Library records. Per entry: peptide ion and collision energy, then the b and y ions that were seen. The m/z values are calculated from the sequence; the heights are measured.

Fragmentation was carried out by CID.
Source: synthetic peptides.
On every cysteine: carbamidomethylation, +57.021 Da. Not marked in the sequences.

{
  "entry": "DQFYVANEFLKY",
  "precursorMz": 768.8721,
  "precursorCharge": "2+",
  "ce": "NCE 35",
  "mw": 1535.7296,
  "peaks": {"244.093": [8.33, "b2"],"310.176": [35.42, "y2"],"391.161": [16.66, "b3"],"423.260": [8.33, "y3"],"554.225": [25.00, "b4"],"570.329": [12.50, "y4"],"647.329": [6.25, "y10^2"],"653.293": [41.67, "b5"],"678.335": [41.67, "b11^2"],"699.371": [10.42, "y5"],"711.359": [8.33, "y11^2"],"724.330": [50.00, "b6"],"813.414": [27.08, "y6"],"838.373": [10.42, "b7"],"884.451": [29.17, "y7"],"967.416": [22.91, "b8"],"983.520": [31.25, "y8"],"1114.484": [14.59, "b9"],"1146.583": [20.84, "y9"],"1227.568": [100.00, "b10"],"1293.651": [18.75, "y10"],"1355.663": [12.50, "b11"]}
}

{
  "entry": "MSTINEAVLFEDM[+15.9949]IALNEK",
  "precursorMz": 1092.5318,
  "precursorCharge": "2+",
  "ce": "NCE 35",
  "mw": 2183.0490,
  "peaks": {"390.198": [18.01, "y3"],"503.282": [20.00, "y4"],"547.254": [3.00, "b5"],"574.320": [24.00, "y5"],"613.292": [2.00, "y10^2"],"676.297": [3.00, "b6"],"687.404": [8.00, "y6"],"719.368": [1.00, "y12^2"],"747.334": [5.00, "b7"],"754.887": [1.00, "y13^2"],"819.408": [1.00, "y14^2"],"834.439": [8.00, "y7"],"846.403": [15.00, "b8"],"876.430": [2.00, "y15^2"],"932.972": [4.00, "y16^2"],"949.466": [27.00, "y8"],"959.487": [15.00, "b9"],"983.496": [1.00, "y17^2"],"1027.012": [3.00, "y18^2"],"1078.509": [39.99, "y9"],"1106.555": [4.00, "b10"],"1225.577": [100.00, "y10"],"1235.598": [6.00, "b11"],"1338.661": [91.02, "y11"],"1350.625": [5.00, "b12"],"1437.729": [25.00, "y12"],"1497.660": [3.00, "b13"],"1508.766": [16.00, "y13"],"1610.744": [9.00, "b14"],"1637.809": [7.00, "y14"],"1681.781": [8.00, "b15"],"1751.852": [8.00, "y15"],"1794.865": [7.00, "b16"],"1908.908": [3.00, "b17"]}
}

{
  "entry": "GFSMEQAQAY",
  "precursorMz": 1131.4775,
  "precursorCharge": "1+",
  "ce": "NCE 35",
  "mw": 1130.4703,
  "peaks": {"452.214": [1.00, "y4"],"552.212": [3.00, "b5"],"580.273": [4.00, "y5"],"680.271": [8.00, "b6"],"709.315": [2.00, "y6"],"751.308": [23.00, "b7"],"840.356": [2.00, "y7"],"879.367": [34.01, "b8"],"927.388": [4.00, "y8"],"950.404": [100.00, "b9"]}
}